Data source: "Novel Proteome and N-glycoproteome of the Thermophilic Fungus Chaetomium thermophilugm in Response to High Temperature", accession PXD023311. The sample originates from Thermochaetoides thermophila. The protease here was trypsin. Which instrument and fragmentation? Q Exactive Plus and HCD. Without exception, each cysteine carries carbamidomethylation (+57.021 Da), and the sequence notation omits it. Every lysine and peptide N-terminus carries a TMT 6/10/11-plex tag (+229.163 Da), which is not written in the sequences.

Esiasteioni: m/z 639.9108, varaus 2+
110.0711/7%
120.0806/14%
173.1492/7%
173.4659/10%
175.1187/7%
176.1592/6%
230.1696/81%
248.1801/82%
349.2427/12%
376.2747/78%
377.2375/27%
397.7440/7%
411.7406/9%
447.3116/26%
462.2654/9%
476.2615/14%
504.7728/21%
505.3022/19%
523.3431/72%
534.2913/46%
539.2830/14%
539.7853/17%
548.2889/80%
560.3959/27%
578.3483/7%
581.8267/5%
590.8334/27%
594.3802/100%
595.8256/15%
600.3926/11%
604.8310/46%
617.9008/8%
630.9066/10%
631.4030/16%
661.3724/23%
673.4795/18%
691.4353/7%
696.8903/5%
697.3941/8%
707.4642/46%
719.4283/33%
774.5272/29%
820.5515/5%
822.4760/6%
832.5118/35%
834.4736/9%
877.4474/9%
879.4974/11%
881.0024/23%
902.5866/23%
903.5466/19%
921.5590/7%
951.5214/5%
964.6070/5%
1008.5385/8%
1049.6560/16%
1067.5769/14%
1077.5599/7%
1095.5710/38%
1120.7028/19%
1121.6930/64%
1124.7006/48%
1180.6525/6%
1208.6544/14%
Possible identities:
  FQTLLAK (75%)
  FQTILAK (20%)
Mass alone cannot separate the I and L versions.
Neutral mass: 1277.807 Da
Ions assigned for the first candidate: y1+ = 376.2747, y2+ = 447.3116, y3+ = 560.3959, y4+ = 673.4795, y5+ = 774.5272, y6+ = 902.5866, b1+ = 377.2375, b4+ = 719.4283, b5+ = 832.5118, b6+ = 903.5466, a1+ = 349.2427, a3+ = 578.3483, a4+ = 691.4353, parent-H2O++ = 630.9066, parent-NH3++ = 631.4030, Imm-F = 120.0806, whole tag = 230.1696